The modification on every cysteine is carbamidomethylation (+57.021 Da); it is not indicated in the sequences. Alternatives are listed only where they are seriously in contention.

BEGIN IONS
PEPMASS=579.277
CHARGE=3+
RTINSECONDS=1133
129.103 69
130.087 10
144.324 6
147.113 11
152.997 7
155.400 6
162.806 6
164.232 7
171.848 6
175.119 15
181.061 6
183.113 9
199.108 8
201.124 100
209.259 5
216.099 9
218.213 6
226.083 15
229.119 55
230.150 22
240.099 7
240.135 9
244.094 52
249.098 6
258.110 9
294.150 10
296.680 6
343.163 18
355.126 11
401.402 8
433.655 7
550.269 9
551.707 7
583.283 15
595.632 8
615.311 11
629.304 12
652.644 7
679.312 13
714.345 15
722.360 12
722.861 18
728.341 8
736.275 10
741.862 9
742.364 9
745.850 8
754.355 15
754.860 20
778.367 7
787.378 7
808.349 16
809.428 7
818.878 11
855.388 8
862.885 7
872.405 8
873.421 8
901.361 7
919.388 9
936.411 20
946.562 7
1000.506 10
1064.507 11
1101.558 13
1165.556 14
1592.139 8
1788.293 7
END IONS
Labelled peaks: y1-H2O (129.103), y1-NH3 (130.087), y1 (147.113), a2 (201.124), b2 (229.119), y2-CH4SO (230.150), y2 (294.150), b3 (343.163), y4 (550.269), y9++ (583.283), y5-CH4SO (615.311), y5 (679.312), y12-CH4SO++ (722.360), y12-CH4SO++ isotope (722.861), y12-NH3++ (745.850), y12++ (754.355), y12++ isotope (754.860), y6 (808.349), y13++ (818.878), y7-NH3 (919.388), y7 (936.411), y8-CH4SO (1000.506), y8 (1064.507), y9-CH4SO (1101.558), y9 (1165.556)
Top candidate: VENEVTKQEEQQM[+15.9949]K, secure, 99%
Modifications: oxidation on M13 | Elemental formula: C70H118N20O29S | Monoisotopic mass: 1734.8094 Da | Matched intensity: 57% | Bond coverage: 11 of 13 | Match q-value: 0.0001 | Taxon: Sparus aurata | Neutral mass: 1734.809 Da

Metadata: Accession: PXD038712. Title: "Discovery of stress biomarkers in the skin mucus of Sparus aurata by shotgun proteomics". Sampled organism(s): Sparus aurata. Sample details: material: skin mucus; treatment: hypoxia. Cleavage enzyme: trypsin. Acquisition instrument: Q Exactive.